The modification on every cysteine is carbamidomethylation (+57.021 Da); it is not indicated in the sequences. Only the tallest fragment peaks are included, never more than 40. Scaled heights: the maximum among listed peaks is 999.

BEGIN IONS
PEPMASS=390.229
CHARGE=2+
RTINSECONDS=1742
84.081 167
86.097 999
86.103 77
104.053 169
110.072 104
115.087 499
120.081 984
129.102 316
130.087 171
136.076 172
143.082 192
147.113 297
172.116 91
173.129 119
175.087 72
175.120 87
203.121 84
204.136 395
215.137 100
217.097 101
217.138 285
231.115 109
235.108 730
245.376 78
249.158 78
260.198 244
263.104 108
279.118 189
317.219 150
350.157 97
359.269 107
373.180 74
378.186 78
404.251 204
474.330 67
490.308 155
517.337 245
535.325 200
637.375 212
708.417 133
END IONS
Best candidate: AAFMVLK
Estimated confidence: confident
Close rivals: none in contention
Formula: C37H62N8O8S; Calculated monoisotopic mass: 778.4411 Da; Matched intensity: 60%; Bonds covered: 6 of 6
Fragment ions:
  86.097 imm. L/I
  120.081 imm. F
  115.087 a2
  129.102 y1-H2O
  147.113 y1
  260.198 y2
  637.375 y5
  143.082 b2
  279.118 internal FM
  130.087 y1-NH3
  104.053 imm. M
  84.081 imm. K-NH3
  490.308 y4
  708.417 y6
  231.115 internal MV
  359.269 y3
  350.157 internal AFM
  203.121 internal MV-CO
  378.186 internal FMV

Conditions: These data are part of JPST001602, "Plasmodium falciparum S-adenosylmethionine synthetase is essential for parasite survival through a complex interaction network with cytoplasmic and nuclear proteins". Sample details: organism: Plasmodium falciparum; strain: NF54; extract: streptavidin pull-down of biotinylated proteins; method: nanoLC-MS/MS Orbitrap Exploris 480 DDA positive mode. Digestion of the proteins employed trypsin. The method of fragmentation was HCD.